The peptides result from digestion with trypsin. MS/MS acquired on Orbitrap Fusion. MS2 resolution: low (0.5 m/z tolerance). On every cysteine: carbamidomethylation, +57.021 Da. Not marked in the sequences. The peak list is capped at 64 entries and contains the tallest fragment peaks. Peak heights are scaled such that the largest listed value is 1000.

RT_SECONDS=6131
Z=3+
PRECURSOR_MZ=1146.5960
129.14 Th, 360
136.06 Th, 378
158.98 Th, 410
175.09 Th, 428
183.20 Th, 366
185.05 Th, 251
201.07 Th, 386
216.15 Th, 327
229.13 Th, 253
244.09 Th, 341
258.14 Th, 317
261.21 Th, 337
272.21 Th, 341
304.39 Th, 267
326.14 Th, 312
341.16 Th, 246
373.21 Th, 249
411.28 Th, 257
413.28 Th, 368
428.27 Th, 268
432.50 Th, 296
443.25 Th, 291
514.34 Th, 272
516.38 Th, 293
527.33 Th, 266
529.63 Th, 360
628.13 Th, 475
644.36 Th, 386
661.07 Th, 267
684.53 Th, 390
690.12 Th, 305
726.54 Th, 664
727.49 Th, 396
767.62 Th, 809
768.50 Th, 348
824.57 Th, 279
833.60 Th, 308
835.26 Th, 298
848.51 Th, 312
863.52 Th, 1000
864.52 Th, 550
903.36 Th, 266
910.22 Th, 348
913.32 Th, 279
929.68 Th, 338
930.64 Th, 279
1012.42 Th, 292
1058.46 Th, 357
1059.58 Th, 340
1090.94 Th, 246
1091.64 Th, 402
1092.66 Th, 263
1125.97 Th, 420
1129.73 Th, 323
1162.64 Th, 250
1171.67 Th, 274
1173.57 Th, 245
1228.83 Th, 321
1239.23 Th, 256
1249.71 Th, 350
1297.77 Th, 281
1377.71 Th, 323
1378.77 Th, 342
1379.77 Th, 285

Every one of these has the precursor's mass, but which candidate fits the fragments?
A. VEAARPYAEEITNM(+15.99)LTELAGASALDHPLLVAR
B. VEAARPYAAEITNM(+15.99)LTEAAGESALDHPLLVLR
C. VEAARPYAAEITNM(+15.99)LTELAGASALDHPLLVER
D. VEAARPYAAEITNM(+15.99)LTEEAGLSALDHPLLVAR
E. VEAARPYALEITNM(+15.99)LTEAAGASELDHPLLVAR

Result: C, VEAARPYAAEITNM(+15.99)LTELAGASALDHPLLVER. b and y ion matches: 5 for A, 8 for B, 19 for C, 8 for D and 9 for E.

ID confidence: almost certain
Fragment matches: {"y1": 175.09, "y4": 516.38, "y6": 726.54, "y7": 863.52, "y7(2+)": 432.50, "y9": 1091.64, "y10": 1162.64, "y11": 1249.71, "y12(2+)": 661.07, "y13": 1377.71, "b2": 229.13, "b5": 527.33, "b10": 1058.46, "b11": 1171.67, "b14(2+)": 767.62, "b22-H2O(2+)": 1129.73, "a2": 201.07, "a3": 272.21, "Imm-Y": 136.06, "y6 iso1": 727.49, "y7 iso1": 864.52, "y9 iso1": 1092.66, "y13 iso1": 1378.77}